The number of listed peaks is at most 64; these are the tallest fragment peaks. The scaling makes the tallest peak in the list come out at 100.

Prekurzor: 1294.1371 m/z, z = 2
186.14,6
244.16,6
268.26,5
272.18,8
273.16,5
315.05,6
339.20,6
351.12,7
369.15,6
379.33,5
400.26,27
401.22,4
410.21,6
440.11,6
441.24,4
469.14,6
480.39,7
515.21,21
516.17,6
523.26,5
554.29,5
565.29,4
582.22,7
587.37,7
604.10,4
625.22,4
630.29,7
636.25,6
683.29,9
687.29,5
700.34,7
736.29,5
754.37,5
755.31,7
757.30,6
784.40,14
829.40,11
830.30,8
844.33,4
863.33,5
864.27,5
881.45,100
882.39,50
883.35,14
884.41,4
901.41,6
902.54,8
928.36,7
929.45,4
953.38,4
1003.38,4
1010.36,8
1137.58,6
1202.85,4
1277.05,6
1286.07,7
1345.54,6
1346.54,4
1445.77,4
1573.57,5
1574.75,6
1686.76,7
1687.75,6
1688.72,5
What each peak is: y2 +PR at 272.18, y3 +K at 400.26, y4 +D at 515.21, y5 +D at 630.29, y6 +G at 687.29, y7 +P at 784.40, y8 +P at 881.45, y9 +E at 1010.36, y12 +SFT at 1345.54, y15 +LEV at 1686.76, b2 +GQ at 186.14, b3 +E at 315.05, b5 +PG at 469.14, b6 +L at 582.22, b7 +T at 683.29, b8 +A at 754.37, b9 +F at 901.41, y8-H2O at 863.33, b6-NH3 at 565.29, b8-H2O at 736.29, a6 at 554.29, y3 M+1 at 401.22, y4 M+1 at 516.17, y8 M+1 at 882.39, y12 M+1 at 1346.54, y15 M+1 at 1687.75
Peptide: GQEPGLTAFLEVSFTEPPGDDKPR (almost certain)
Theoretical neutral mass: 2586.2602 Da | Explained intensity: 60% | Bond coverage: 16 of 23 | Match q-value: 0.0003 | Observed mass: 2586.260 Da

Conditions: Protein cleavage by trypsin. These are HCD spectra. Expect fragment mass errors of up to 0.5 m/z.